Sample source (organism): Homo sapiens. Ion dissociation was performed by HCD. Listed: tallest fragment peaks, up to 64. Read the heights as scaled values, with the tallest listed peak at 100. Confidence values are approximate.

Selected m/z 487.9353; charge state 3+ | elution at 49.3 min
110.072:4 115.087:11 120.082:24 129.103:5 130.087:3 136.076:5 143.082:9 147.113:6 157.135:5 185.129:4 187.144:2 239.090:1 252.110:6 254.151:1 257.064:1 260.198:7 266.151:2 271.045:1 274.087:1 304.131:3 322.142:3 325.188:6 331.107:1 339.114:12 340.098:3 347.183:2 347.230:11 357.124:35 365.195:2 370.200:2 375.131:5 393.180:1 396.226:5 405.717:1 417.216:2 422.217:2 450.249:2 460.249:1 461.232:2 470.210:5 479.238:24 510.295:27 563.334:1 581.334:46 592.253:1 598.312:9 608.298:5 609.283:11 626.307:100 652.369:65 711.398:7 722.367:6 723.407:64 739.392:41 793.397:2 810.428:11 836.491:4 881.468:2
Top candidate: HNLGGFLAAAYSLK
How sure: 99%
Modified residues: none
Monoisotopic mass: 1460.7776 Da
Protein: 1-acylglycerol-3-phosphate O-acyltransferase ABHD5 (ABHD5, Q8WTS1)
Residues: 152-165
Species: Homo sapiens
Observed mass: 1460.784 Da
Order taken from the database: H1-N2
Marked peaks: 110.072 Imm-H; 115.087 int(AA-CO); 120.082 Imm-F; 129.103 y1-H2O; 130.087 y1-NH3; 136.076 Imm-Y; 143.082 int(AA); 147.113 y1; 157.135 int(LA-CO); 185.129 int(LA); 252.110 b2; 260.198 y2; 304.131 int(AYS-H2O); 322.142 int(AYS); 347.183 b3-H2O; 347.230 y3; 365.195 b3; 370.200 b7++; 393.180 int(AAYS); 405.717 b8++; 422.217 b4; 461.232 b5-H2O; 479.238 b5; 510.295 y4; 581.334 y5; 598.312 a6; 608.298 b6-H2O; 609.283 b6-NH3; 626.307 b6; 652.369 y6; 711.398 a7; 722.367 b7-NH3; 723.407 y7; 739.392 b7; 793.397 b8-NH3; 810.428 b8; 836.491 y8; 881.468 b9